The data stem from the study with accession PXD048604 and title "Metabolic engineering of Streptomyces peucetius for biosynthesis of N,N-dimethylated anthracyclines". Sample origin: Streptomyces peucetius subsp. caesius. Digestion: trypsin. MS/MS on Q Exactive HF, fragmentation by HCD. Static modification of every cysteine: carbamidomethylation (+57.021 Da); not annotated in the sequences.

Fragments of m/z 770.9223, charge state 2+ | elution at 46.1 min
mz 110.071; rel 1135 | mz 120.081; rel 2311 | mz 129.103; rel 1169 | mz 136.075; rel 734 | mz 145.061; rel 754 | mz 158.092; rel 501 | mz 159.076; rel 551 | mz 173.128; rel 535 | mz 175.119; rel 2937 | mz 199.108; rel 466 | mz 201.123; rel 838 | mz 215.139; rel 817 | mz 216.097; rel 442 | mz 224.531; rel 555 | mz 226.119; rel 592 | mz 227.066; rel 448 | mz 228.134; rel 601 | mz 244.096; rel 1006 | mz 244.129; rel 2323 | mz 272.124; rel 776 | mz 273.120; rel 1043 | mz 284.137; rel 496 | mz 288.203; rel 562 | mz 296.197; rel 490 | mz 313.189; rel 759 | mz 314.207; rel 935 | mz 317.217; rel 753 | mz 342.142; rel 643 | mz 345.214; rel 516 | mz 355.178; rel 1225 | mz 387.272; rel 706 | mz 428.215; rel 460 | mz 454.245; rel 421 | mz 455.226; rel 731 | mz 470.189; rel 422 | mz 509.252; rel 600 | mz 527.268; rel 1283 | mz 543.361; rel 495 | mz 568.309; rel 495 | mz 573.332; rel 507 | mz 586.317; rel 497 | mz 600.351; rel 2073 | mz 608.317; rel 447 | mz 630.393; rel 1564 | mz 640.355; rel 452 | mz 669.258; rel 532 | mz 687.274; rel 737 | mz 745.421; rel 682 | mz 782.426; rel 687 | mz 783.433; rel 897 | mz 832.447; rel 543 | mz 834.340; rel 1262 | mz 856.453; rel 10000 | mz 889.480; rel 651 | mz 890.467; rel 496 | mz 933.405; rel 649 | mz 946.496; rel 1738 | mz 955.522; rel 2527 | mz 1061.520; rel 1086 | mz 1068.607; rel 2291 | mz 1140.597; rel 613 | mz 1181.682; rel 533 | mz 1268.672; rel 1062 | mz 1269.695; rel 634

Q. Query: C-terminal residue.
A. R, arginine.

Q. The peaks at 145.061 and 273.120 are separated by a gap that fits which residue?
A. The spacing of 128.059 matches glutamine (Q), whose residue mass is 128.059.

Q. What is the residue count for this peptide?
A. It contains 15 residues.

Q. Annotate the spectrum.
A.
m/z 175.12: y1
m/z 573.33: y5
m/z 856.45: y8
m/z 955.52: y9
m/z 1068.61: y10
m/z 1181.68: y11
m/z 145.06: b2
m/z 273.12: b3
m/z 586.32: b6
m/z 158.09: y1-NH3
m/z 342.14: b4-H2O
m/z 455.23: b5-H2O
m/z 568.31: b6-H2O
m/z 296.20: int SLL-H2O
m/z 314.21: int SLL

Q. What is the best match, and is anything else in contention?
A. SGQSLLVPGELSPTR
Chance of being right: 99%
Not ruled out: none close

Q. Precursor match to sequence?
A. Using the theoretical m/z of 770.9201, one obtains an error of +2.8 ppm.

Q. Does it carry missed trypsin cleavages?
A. No missed sites.

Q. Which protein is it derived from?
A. Methionine aminopeptidase (map, A0ABY6I483), residues 2 to 16.

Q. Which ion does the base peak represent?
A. m/z 856.453 represents y8, namely the last 8 residues (PGELSPTR), charge 1+.